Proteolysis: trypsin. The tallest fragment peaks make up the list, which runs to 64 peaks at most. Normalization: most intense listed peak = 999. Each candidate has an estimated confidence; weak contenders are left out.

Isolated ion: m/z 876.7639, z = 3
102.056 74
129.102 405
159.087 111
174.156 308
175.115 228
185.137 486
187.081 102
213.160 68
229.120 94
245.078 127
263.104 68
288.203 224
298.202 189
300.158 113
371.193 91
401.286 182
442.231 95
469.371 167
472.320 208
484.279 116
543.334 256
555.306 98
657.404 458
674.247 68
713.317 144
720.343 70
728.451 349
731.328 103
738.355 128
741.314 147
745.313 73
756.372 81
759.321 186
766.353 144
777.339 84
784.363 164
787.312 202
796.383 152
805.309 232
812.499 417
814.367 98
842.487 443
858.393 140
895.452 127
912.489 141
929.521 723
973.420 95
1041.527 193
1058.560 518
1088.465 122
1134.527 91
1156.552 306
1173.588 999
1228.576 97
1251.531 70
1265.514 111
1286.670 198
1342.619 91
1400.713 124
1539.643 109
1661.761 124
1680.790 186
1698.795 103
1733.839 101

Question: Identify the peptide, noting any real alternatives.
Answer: IALADAGDSVEDANLDESNANAAILR
Reliability: secure
Alternatives: none

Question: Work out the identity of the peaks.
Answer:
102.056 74 imm. E
129.102 405 none
159.087 111 none
174.156 308 none
175.115 228 none
185.137 486 none
187.081 102 none
213.160 68 none
229.120 94 internal VE
245.078 127 internal ED
263.104 68 none
288.203 224 y2
298.202 189 none
300.158 113 internal LAD
371.193 91 internal ALAD
401.286 182 y3
442.231 95 none
469.371 167 none
472.320 208 y4
484.279 116 b5
543.334 256 none
555.306 98 b6
657.404 458 y6
674.247 68 none
713.317 144 none
720.343 70 none
728.451 349 y7
731.328 103 none
738.355 128 none
741.314 147 none
745.313 73 none
756.372 81 none
759.321 186 none
766.353 144 none
777.339 84 none
784.363 164 none
787.312 202 none
796.383 152 b9-18
805.309 232 none
812.499 417 none
814.367 98 none
842.487 443 y8
858.393 140 none
895.452 127 b10-18
912.489 141 y9-17
929.521 723 y9
973.420 95 none
1041.527 193 y10-17
1058.560 518 y10
1088.465 122 none
1134.527 91 none
1156.552 306 y11-17
1173.588 999 y11
1228.576 97 b13
1251.531 70 none
1265.514 111 none
1286.670 198 y12
1342.619 91 b14
1400.713 124 y13
1539.643 109 none
1661.761 124 none
1680.790 186 none
1698.795 103 y16-17
1733.839 101 none